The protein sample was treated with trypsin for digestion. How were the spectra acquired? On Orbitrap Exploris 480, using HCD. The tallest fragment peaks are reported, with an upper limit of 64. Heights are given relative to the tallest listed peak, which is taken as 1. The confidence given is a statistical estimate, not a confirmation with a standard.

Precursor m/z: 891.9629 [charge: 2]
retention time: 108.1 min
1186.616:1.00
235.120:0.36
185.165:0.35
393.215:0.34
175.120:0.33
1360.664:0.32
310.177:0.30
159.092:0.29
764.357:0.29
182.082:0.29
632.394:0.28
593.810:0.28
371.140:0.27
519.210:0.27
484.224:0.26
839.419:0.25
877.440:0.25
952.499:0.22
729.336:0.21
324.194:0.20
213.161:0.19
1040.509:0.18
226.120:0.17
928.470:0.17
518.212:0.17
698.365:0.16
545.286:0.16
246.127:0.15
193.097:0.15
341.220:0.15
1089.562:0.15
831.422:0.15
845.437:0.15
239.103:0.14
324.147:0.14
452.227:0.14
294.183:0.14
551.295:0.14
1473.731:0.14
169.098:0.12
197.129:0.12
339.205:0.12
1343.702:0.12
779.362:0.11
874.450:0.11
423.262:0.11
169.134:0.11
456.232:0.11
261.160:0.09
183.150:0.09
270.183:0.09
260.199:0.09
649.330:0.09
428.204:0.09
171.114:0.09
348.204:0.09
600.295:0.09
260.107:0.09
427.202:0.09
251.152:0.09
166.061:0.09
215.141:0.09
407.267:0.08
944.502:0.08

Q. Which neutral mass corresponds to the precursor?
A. M = (m/z − 1.00728) × 2 = 1781.911 Da.

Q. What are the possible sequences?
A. [-17.0265]-QLVC[+57.0215]IPHITEADLYK 0.99

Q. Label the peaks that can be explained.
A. y2 at 310.177 | y3 at 423.262 | y7 at 839.419 | y8 at 952.499 | y9 at 1089.562 | y9^2 at 545.286 | y10 at 1186.616 | y10^2 at 593.810 | b3 at 324.194 | b4 at 484.224 | b7 at 831.422 | b8 at 944.502 | b12 at 1360.664 | a2 at 197.129 | a4 at 456.232 | internal-IPH at 348.204 | internal-PHITEA at 649.330

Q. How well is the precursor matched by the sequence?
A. The mass error is +5.1 ppm, as the calculated m/z is 891.9584.

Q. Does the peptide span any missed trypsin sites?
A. Count: 0.

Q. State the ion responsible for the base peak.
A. m/z 1186.616, ion y10, the last 10 residues (PHITEADLYK), charge 1+.

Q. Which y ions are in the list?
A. y2, y3, y7, y8, y9 and y10.